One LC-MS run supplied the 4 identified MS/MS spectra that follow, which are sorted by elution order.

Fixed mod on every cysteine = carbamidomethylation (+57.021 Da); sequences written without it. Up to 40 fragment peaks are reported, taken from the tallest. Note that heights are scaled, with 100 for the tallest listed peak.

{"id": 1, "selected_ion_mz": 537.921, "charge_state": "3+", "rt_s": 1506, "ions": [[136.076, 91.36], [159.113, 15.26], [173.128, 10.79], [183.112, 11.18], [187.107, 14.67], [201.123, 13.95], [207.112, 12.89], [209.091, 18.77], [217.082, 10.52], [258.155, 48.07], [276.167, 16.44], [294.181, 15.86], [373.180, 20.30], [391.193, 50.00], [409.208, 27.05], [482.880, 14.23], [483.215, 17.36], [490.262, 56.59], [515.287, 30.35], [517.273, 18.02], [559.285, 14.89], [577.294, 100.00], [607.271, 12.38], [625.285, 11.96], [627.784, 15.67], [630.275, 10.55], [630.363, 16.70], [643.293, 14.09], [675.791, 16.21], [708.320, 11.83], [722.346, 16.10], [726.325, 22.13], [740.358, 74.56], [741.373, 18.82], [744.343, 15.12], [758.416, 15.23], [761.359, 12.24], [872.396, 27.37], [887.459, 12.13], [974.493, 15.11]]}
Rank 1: EPLSSETQYSVDTR
Conf.: near certain, 99%
Next best: none
Formula: C67H106N18O28
Cleavages seen: 7 of 13
Observed mass: 1610.741 Da
Residues whose order the peaks leave open: E1-E6, T13-R14
Peak assignments: {"imm Y": 136.076, "internal-SV-CO": 159.113, "internal-LS-CO": 173.128, "internal-LS-H2O": 183.112, "internal-SV": 187.107, "internal-LS": 201.123, "b2-H2O": 209.091, "internal-SE": 217.082, "y2-H2O": 258.155, "y2": 276.167, "y3-H2O": 373.180, "y3": 391.193, "b4-H2O": 409.208, "y4": 490.262, "y5-H2O": 559.285, "y5": 577.294, "b6-H2O": 625.285, "y11-H2O++": 627.784, "b6": 643.293, "y6-H2O": 722.346, "b7-H2O": 726.325, "y6": 740.358, "b7": 744.343, "b8": 872.396}

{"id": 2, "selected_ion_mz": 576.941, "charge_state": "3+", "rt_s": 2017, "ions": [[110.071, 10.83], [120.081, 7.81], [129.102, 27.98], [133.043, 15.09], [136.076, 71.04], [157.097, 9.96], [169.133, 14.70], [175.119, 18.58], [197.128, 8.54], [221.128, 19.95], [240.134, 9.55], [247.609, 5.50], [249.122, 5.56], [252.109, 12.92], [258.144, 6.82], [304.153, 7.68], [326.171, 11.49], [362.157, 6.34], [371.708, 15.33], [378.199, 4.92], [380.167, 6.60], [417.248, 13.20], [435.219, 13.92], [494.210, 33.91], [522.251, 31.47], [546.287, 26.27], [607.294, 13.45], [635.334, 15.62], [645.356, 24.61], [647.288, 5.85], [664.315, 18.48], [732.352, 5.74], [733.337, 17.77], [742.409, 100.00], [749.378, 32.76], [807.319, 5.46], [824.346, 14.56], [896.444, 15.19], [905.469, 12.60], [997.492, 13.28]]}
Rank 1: HNQNLGCYPVELER
Conf.: near certain, 99%
Next best: none
Formula: C73H113N23O24S
Cleavages seen: 11 of 13
Observed mass: 1727.801 Da
Residues whose order the peaks leave open: H1-N2, L12-E13
Peak assignments: {"imm H": 110.071, "imm C(cam)": 133.043, "imm Y": 136.076, "internal-PV-CO": 169.133, "y1": 175.119, "internal-PV": 197.128, "b4++": 247.609, "b2": 252.109, "b5++": 304.153, "internal-PVE": 326.171, "b3-H2O": 362.157, "y6++": 371.708, "b3": 380.167, "y3": 417.248, "b4": 494.210, "y4": 546.287, "b5": 607.294, "y5": 645.356, "b6-NH3": 647.288, "b6": 664.315, "y6": 742.409, "b7-NH3": 807.319, "b7": 824.346, "y7": 905.469}
Probable second peptide in the scan: GVTFNLSGGSSK [z=2] - b2 157.097, b3 258.144, y4 378.199, y5 435.219, y6 522.251, y7 635.334, y8 749.378, y9 896.444, y10 997.492

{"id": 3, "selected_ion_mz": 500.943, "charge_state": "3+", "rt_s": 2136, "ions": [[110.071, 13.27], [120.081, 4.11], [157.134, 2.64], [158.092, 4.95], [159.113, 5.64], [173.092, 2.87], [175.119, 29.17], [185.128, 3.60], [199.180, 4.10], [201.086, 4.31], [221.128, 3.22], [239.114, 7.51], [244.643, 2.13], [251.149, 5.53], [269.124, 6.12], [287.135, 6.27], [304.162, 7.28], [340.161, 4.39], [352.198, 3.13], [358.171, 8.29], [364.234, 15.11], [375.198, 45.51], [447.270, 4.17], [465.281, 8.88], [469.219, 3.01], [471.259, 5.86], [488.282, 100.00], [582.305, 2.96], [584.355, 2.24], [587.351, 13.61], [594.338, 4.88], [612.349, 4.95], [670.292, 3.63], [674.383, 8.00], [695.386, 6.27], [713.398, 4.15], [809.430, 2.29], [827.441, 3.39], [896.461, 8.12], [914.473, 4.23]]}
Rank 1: ILHTFTNSVIAER
Conf.: near certain, 99%
Next best: none
Formula: C67H109N19O20
Cleavages seen: 10 of 12
Observed mass: 1499.807 Da
Residues whose order the peaks leave open: I1-H3
Peak assignments: {"imm H": 110.071, "imm F": 120.081, "internal-IA-CO": 157.134, "y1-NH3": 158.092, "internal-AE-CO": 173.092, "y1": 175.119, "internal-IA": 185.128, "a2": 199.180, "internal-AE": 201.086, "internal-HT": 239.114, "y4++": 244.643, "internal-LH": 251.149, "y2-NH3": 287.135, "y2": 304.162, "internal-LHT": 352.198, "y3-NH3": 358.171, "b3": 364.234, "y3": 375.198, "b4-H2O": 447.270, "b4": 465.281, "y4-NH3": 471.259, "y4": 488.282, "a5": 584.355, "y5": 587.351, "b5-H2O": 594.338, "b5": 612.349, "y6": 674.383, "b6-H2O": 695.386, "b6": 713.398, "b7-H2O": 809.430, "b7": 827.441, "b8-H2O": 896.461, "b8": 914.473}

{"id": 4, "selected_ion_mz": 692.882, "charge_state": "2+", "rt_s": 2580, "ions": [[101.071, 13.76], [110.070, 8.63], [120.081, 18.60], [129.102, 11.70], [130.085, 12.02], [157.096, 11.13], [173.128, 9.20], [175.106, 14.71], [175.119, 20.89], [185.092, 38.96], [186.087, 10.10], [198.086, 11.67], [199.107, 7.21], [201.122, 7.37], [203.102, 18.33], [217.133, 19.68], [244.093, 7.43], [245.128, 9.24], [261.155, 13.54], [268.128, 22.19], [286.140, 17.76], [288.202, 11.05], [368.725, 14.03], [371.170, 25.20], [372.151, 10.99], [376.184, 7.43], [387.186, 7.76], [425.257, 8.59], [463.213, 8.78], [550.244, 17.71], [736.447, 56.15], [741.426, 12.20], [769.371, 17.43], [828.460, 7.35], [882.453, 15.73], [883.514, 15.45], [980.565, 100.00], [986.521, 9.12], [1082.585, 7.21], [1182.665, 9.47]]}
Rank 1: TTTTPFPTIHLR
Conf.: near certain, 99%
Next best: none
Formula: C63H101N17O18
Cleavages seen: 7 of 11
Observed mass: 1383.749 Da
Residues whose order the peaks leave open: P7-I9
Peak assignments: {"imm H": 110.070, "imm F": 120.081, "a2": 175.106, "y1": 175.119, "b2-H2O": 185.092, "internal-TP": 199.107, "b2": 203.102, "internal-PF-CO": 217.133, "internal-PF": 245.128, "b3-H2O": 286.140, "y2": 288.202, "y6++": 368.725, "b4-H2O": 387.186, "y3": 425.257, "y6": 736.447, "y7": 883.514, "y8": 980.565, "y10": 1182.665}

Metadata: Experimental condition: run type: standard. Acquired with HCD fragmentation. No biological sample was used; the peptides were synthesised.